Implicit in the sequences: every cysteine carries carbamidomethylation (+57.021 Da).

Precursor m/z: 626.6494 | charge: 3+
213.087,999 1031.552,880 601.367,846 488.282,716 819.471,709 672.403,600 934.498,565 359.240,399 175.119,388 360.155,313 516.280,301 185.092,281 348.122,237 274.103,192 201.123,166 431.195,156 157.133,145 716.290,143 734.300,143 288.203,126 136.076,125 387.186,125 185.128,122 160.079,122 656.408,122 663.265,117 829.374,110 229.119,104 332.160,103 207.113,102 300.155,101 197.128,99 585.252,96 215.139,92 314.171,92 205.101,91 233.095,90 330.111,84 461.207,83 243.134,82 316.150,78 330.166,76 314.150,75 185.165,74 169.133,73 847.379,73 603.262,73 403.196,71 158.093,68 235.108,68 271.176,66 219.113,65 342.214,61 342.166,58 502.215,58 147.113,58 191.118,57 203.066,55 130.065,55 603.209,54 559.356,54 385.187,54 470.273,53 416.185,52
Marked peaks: 175.119 -> y1 | 288.203 -> y2 | 359.240 -> y3 | 488.282 -> y4 | 601.367 -> y5 | 672.403 -> y6 | 819.471 -> y7 | 934.498 -> y8 | 1031.552 -> y9 | 516.280 -> y9^2 | 233.095 -> b2 | 348.122 -> b3 | 461.207 -> b4 | 663.265 -> b6 | 734.300 -> b7 | 847.379 -> b8 | 158.093 -> y1-NH3 | 271.176 -> y2-NH3 | 342.214 -> y3-NH3 | 470.273 -> y4-H2O | 330.111 -> b3-H2O | 716.290 -> b7-H2O | 829.374 -> b8-H2O | 205.101 -> a2 | 157.133 -> int AL-CO | 185.092 -> int PD-CO | 185.128 -> int AL | 191.118 -> int FA-CO | 201.123 -> int LS | 203.066 -> int SD | 213.087 -> int PD | 215.139 -> int IE-CO | 219.113 -> int FA | 229.119 -> int DL | 243.134 -> int IE | 274.103 -> int SDA | 300.155 -> int DAL | 314.171 -> int AIE | 316.150 -> int DLS | 330.166 -> int TDL | 360.155 -> int PDF | 387.186 -> int LSDA | 431.195 -> int PDFA
Best candidate: MTDLSDALPDFAIEAIR
How sure: 0.99
Runners-up: none found
Mods: none
Molecular formula: C82H132N20O28S
Mass error: +1.2 ppm
Cleavages seen: 14 of 16
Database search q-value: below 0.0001
Source protein: FAD dependent oxidoreductase (VSAL_I1514, B6EL99)
Neutral mass: 1876.926 Da

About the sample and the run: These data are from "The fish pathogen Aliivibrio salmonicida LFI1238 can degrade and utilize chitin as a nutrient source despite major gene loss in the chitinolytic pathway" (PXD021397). Origin (species): Aliivibrio salmonicida LFI1238. enzyme=trypsin. Acquisition details: instrument Q Exactive, fragmentation HCD.